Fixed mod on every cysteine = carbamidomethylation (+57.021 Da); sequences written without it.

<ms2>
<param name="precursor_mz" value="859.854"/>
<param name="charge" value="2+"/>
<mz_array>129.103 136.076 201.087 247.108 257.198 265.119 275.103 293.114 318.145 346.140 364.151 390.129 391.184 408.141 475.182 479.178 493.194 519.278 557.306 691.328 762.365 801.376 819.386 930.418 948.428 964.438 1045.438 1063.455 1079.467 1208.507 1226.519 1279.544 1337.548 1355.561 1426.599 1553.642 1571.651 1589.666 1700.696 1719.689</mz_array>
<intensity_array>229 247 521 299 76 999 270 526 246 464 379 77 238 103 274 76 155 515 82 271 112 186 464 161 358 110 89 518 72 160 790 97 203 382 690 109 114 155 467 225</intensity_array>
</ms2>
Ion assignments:
m/z 391.184: y3 +KDE
m/z 519.278: y4 +K
m/z 691.328: y6 +GD
m/z 762.365: y7 +A
m/z 819.386: y8 +G
m/z 948.428: y9 +E
m/z 1063.455: y10 +D
m/z 1226.519: y11 +Y
m/z 1355.561: y12 +E
m/z 1426.599: y13 +A
m/z 1589.666: y14 +Y
m/z 293.114: b2 +EY
m/z 364.151: b3 +A
m/z 493.194: b4 +E
m/z 1571.651: b14
m/z 801.376: y8-H2O
m/z 930.418: y9-H2O
m/z 1045.438: y10-H2O
m/z 1208.507: y11-H2O
m/z 1337.548: y12-H2O
m/z 275.103: b2-H2O
m/z 346.140: b3-H2O
m/z 475.182: b4-H2O
m/z 1553.642: b14-H2O
m/z 265.119: a2
m/z 201.087: internal AE
m/z 257.198: internal KK
m/z 390.129: internal EYD-H2O
m/z 408.141: internal EYD
m/z 479.178: internal AEYD
m/z 136.076: Y immonium
Top hit: EYAEYDEGAGDKKDE - secure, 99%
Matched intensity: 84%
Bond coverage: 12 of 14
Organism: Sordaria macrospora
Observed mass: 1717.693 Da

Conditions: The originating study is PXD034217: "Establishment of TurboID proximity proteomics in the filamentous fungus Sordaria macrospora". Species sampled: Sordaria macrospora. Sample details: material: mycelium; medium: Sordaria Westergaard's medium with 50 nM biotin and 40 mg/L arginine; time: 4 days growth; treatment: biotin boost 10 µM, 30 min; extract: biotin affinity purification (Strep-Tactin). The proteins had been digested by trypsin. MS/MS acquired on Q Exactive HF. Fragment m/z values are singly charged equivalents where a charge could be assigned, and as recorded otherwise.